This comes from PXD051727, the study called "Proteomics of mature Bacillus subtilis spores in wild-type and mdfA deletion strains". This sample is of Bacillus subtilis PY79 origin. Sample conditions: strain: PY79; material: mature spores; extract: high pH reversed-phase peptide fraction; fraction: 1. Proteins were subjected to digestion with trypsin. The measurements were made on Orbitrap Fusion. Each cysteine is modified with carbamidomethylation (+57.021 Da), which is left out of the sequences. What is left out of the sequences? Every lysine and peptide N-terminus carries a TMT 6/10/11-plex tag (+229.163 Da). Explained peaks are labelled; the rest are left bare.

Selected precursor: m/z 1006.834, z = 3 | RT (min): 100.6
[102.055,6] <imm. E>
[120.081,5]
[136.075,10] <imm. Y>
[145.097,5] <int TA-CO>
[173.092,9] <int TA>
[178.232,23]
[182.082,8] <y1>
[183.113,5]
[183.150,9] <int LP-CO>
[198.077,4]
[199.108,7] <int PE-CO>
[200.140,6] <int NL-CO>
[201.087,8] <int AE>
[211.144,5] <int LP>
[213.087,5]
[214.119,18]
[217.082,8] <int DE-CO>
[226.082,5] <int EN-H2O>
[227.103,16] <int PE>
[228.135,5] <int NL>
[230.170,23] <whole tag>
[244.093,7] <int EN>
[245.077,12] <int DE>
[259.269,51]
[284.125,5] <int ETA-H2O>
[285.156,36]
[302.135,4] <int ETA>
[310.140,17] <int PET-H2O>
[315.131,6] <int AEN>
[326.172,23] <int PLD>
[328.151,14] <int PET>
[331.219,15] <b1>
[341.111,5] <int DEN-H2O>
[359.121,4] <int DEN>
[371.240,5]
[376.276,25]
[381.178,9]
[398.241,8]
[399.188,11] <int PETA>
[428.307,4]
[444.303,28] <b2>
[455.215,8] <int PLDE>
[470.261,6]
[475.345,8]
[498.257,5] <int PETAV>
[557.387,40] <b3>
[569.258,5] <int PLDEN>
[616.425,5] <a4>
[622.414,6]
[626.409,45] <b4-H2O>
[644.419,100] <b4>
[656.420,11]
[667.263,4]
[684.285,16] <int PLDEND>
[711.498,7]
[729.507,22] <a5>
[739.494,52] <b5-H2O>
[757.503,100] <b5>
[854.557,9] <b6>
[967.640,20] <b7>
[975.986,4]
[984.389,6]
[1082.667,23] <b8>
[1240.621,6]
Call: TILSLPLDENDEGNPETAVTAENLAY, 90%
Cleavages seen: 9 of 25; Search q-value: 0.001; Source protein: Surfactin synthase subunit 2 (srfAB, Q04747); Cleavage: one end was not made by the enzyme; Order not shown by the fragments: E9-A25